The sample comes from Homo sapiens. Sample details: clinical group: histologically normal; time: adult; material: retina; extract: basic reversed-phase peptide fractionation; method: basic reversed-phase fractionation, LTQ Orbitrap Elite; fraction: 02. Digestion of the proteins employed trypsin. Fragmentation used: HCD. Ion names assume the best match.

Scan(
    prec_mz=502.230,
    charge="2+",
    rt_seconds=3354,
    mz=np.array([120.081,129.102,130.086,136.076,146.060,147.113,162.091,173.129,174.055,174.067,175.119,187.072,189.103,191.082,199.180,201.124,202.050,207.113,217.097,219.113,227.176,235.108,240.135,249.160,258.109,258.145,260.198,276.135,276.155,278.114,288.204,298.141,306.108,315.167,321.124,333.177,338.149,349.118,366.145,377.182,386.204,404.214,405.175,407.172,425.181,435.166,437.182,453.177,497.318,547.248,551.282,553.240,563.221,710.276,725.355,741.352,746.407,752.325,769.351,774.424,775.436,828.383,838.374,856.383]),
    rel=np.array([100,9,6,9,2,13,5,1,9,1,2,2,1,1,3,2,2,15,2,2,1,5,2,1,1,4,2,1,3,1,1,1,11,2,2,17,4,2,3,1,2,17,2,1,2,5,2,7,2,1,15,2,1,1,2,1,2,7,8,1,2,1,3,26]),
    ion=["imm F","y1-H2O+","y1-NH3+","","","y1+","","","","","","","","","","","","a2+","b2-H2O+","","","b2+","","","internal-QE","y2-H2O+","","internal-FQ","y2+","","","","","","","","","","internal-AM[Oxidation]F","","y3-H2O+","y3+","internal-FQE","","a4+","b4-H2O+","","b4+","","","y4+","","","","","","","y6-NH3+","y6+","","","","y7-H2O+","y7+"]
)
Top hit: FSAM[Oxidation]FQEK - 99%
Mods: oxidation on M4
Elemental formula: C45H66N10O14S
Monoisotopic mass: 1002.4481 Da
Protein: Apoptosis-stimulating of p53 protein 1 (PPP1R13B, Q96KQ4)
Organism: Homo sapiens
Precursor neutral mass: 1002.445 Da
Stretches of unproven order: A3-M4